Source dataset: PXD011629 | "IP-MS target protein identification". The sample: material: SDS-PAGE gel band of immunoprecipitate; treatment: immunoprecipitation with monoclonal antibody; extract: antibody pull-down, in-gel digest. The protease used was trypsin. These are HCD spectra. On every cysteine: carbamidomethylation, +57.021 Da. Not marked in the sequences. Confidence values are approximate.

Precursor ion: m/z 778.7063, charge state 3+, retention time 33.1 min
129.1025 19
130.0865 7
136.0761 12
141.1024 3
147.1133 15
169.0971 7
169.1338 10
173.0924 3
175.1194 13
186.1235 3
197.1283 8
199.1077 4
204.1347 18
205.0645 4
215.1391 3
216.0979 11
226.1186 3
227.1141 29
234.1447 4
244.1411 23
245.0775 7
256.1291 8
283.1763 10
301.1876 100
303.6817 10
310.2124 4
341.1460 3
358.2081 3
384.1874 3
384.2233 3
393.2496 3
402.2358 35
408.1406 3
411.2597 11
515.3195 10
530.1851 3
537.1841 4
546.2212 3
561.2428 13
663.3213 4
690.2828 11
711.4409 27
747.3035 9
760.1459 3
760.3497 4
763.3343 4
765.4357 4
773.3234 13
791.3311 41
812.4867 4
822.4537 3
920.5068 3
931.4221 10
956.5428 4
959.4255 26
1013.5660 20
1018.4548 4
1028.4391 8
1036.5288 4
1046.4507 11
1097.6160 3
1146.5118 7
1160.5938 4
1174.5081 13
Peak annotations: y1 at 147.1133 | y2 at 204.1347 | y3 at 301.1876 | y4 at 402.2358 | y5 at 515.3195 | y7 at 711.4409 | y8 at 812.4867 | y10 at 956.5428 | y11 at 1013.5660 | y12 at 1160.5938 | b2 at 244.1411 | b4 at 561.2428 | b5 at 690.2828 | b6 at 791.3311 | b8 at 959.4255 | b9 at 1046.4507 | b10 at 1174.5081 | y1-H2O at 129.1025 | y1-NH3 at 130.0865 | y2-H2O at 186.1235 | y3-H2O at 283.1763 | y4-H2O at 384.2233 | b2-NH3 at 227.1141 | b6-H2O at 773.3234 | b9-H2O at 1028.4391 | a6 at 763.3343 | a8 at 931.4221 | a9 at 1018.4548 | a10 at 1146.5118 | int(PA-CO) at 141.1024 | int(PA) at 169.0971 | int(PV-CO) at 169.1338 | int(PV) at 197.1283 | int(TP) at 199.1077 | int(M[Oxidation]G) at 205.0645 | int(LT) at 215.1391 | int(SQ) at 216.0979 | int(DE) at 245.0775 | int(PAS) at 256.1291 | int(PVL) at 310.2124 | int(PASQ) at 384.1874 | int(TPVL) at 411.2597
Best match: SRW[Oxidation]DETPASQM[Oxidation]GGSTPVLTPGK
Reliability: leaning, 75%
Competing matches: other - doubtful, 25%
Observed mass: 2333.097 Da